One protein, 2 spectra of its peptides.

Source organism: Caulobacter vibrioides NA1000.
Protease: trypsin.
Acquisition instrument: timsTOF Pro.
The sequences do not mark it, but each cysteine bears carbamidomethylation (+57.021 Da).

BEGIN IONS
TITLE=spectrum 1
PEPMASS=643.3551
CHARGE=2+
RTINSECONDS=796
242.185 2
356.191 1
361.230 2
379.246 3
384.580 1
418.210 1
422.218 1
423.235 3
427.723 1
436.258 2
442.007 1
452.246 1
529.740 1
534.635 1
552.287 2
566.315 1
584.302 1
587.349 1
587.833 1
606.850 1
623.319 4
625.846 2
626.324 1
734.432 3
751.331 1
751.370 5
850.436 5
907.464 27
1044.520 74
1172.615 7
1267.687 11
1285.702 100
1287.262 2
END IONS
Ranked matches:
1. LKHGVQAETFR | secure
Peaks accounted for: 1285.70 parent; 1044.52 y9; 907.46 y8; 1172.62 y10; 751.37 y6; 850.44 y7; 623.32 y5; 379.25 b3; 423.24 y3; 734.43 b7; 361.23 b3-H2O; 242.19 b2; 552.29 y4; 436.26 b4; 356.19 int(GVQA)

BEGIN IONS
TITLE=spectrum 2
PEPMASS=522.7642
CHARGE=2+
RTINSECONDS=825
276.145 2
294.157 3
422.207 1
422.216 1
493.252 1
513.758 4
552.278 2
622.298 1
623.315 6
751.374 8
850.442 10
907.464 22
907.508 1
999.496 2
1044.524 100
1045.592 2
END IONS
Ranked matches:
1. HGVQAETFR | secure
Peaks accounted for: 1044.52 parent; 907.46 y8; 850.44 y7; 751.37 y6; 623.32 y5; 513.76 parent-H2O^2; 294.16 b3; 552.28 y4; 276.15 b3-H2O; 422.22 b4; 622.30 b6; 493.25 b5

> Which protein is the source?
Methylenetetrahydrofolate--tRNA-(uracil-5-)-methyltransferase TrmFO (trmFO, Q9A566).

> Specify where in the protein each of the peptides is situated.
LKHGVQAETFR (308-318), HGVQAETFR (310-318).

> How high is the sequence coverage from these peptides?
11 of its 474 residues (2%).